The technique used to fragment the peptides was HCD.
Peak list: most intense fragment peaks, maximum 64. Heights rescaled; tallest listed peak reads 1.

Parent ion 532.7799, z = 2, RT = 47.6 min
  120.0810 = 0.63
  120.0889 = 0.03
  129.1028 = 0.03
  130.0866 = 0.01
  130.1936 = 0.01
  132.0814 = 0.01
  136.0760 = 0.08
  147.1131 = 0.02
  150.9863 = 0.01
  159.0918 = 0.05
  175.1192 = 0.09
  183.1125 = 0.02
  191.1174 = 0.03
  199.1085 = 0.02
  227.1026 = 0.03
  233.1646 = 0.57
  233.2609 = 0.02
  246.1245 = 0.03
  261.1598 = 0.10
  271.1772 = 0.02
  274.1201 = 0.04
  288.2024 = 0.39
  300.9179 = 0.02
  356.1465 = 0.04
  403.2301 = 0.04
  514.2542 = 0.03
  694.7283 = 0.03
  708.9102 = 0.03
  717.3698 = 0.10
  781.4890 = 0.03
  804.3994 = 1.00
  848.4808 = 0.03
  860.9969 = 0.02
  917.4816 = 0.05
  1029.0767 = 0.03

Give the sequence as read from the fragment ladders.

The neutral mass calculated from the precursor m/z 532.7799 and charge 2+ is 1063.545 Da.

y ladder, starting at 19.018 for water plus a proton, read from the C-terminus:
y1 175.1192: +156.1014 = R
y2 288.2024: +113.0832 = L/I
y3 403.2301: +115.0277 = D
y5 717.3698: +314.1397 = a gap, perhaps Q + W
y6 804.3994: +87.0296 = S
y7 917.4816: +113.0822 = L/I
Remainder from the last y ion to MH+: 147.07 = F

So far the sequence reads FLS{314.1397}DLR, with masses in place of the unread parts. L is written for L/I.

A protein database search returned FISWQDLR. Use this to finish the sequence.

WQ weighs 314.138, for the gap of 314.1397.
The peptide's calculated mass is 1063.545 Da.

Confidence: very strong
Assigned peaks:
120.0810  Imm-F
159.0918  Imm-W
175.1192  y1
233.1646  a2
246.1245  internal SW-CO
261.1598  b2
271.1772  y2-NH3
274.1201  internal SW
288.2024  y2
403.2301  y3
717.3698  y5
804.3994  y6
917.4816  y7